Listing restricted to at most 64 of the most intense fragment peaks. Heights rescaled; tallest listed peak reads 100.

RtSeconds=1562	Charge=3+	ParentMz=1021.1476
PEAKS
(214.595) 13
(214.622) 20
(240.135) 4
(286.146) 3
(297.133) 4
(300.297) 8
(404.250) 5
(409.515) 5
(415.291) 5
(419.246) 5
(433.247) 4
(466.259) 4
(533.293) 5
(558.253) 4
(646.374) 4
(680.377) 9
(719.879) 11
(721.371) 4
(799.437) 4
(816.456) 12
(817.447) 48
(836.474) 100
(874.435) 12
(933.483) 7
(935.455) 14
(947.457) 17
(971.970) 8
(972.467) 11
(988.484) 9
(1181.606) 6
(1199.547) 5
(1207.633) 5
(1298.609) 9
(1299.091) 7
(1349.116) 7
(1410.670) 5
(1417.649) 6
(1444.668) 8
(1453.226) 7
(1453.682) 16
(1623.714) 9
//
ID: RAHTPTPGIYMGRPTHSGGGGGGGGGGGGGGGGGGR, 0.60
Fragment matches: 466.259 is b4; 719.879 is b13(2+); 1199.547 is y30(2+); 1207.633 is b11-H2O; 1298.609 is y32(2+); 1349.116 is y33(2+); 1417.649 is y34(2+); 1444.668 is y35-NH3(2+); 1623.714 is y23

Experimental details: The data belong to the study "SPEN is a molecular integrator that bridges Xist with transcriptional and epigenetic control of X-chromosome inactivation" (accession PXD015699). The sample derives from Mus musculus. Sample details: material: nuclear extract; extract: GFP-trap immunoprecipitate. The digesting enzyme was trypsin. The mass spectrometer used was Q Exactive HF-X, with HCD as the fragmentation method.